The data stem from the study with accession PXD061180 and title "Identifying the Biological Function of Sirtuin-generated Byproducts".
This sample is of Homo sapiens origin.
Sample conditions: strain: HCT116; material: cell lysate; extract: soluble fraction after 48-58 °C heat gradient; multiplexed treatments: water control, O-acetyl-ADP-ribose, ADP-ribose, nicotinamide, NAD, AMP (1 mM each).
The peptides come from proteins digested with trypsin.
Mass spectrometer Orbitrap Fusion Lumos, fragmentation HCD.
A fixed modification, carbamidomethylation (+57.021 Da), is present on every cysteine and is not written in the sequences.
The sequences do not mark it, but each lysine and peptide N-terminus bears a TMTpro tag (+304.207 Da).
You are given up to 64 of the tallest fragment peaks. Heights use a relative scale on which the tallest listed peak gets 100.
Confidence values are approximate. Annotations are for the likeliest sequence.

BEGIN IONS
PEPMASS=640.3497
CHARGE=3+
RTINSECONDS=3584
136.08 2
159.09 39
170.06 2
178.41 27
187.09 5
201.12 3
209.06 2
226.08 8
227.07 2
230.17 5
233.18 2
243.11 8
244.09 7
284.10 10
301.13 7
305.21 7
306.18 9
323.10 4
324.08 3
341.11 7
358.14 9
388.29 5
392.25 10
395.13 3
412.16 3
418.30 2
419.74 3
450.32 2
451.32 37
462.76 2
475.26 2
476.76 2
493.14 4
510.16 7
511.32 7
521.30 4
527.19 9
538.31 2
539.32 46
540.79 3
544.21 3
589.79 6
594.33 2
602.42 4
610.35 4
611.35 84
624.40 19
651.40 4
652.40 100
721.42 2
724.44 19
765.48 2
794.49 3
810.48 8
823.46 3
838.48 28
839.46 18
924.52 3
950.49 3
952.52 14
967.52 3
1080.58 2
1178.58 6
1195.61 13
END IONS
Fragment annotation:
159.09 imm. W
243.11 int(NQ)
244.09 int(QD)
301.13 int(WN)
305.21 whole tag
306.18 y2 2+
358.14 int(NQD)
392.25 b1
451.32 y1
475.26 y5-H2O 2+
511.32 a2
521.30 b2-H2O
539.32 b2
544.21 int(WNQD)
594.33 y2-NH3
611.35 y2
624.40 a3
652.40 b3
724.44 y3
810.48 a4
838.48 b4
839.46 y4
950.49 y5-NH3
952.52 b5
967.52 y5
1080.58 b6
1178.58 b7-NH3
1195.61 b7
Matches:
1) SFIWNQDICK 99%
Monoisotopic mass: 1918.0268 Da
Matched intensity: 76%
Cleavages seen: 9 of 9
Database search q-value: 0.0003
From protein: Ribonucleases P/MRP protein subunit POP1 (POP1, Q99575)
Protein positions: 551-560
Organism: Homo sapiens
Neutral mass: 1918.027 Da
Cleavage: one end was not made by the enzyme
Order taken from the database: none